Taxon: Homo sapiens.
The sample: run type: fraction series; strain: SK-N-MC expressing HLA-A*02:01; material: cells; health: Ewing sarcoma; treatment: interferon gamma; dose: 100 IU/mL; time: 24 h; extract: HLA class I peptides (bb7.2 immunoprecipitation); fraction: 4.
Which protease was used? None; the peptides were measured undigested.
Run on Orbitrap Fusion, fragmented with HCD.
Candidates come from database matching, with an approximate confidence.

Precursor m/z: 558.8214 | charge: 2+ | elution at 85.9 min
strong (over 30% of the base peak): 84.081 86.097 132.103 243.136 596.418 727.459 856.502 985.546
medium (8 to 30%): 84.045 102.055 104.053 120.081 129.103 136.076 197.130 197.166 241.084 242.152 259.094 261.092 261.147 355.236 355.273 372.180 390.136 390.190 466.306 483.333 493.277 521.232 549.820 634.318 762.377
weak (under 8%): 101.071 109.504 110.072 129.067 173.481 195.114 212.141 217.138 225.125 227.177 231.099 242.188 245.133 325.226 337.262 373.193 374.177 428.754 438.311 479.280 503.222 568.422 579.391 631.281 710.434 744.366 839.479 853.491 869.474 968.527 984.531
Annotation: 132.103 [y1], 261.147 [y2], 390.190 [y3], 521.232 [y4], 634.318 [y5], 762.377 [y6], 242.188 [b2], 355.273 [b3], 483.333 [b4], 596.418 [b5], 727.459 [b6], 856.502 [b7], 428.754 [b7 2+], 985.546 [b8], 493.277 [b8 2+], 243.136 [y2-H2O], 372.180 [y3-H2O], 503.222 [y4-H2O], 744.366 [y6-H2O], 337.262 [b3-H2O], 466.306 [b4-NH3], 579.391 [b5-NH3], 710.434 [b6-NH3], 839.479 [b7-NH3], 968.527 [b8-NH3], 568.422 [a5], 549.820 [precursor-H2O 2+], 217.138 [internal LM-CO], 227.177 [internal LI], 231.099 [internal EE-CO], 241.084 [internal EE-H2O], 242.152 [internal IQ], 245.133 [internal LM], 259.094 [internal EE], 261.092 [internal ME], 355.236 [internal LIQ], 373.193 [internal QLM], 374.177 [internal LME], 390.136 [internal MEE], 84.045 [immonium E-H2O], 84.081 [immonium K-NH3], 86.097 [immonium L/I], 101.071 [immonium Q], 102.055 [immonium E], 104.053 [immonium M]
Peptide: KLIQLMEEI - 0.99
Modified residues: none
Matched intensity: 86%
Bond coverage: 7 of 8
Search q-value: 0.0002
Organism: Homo sapiens
Neutral mass: 1115.628 Da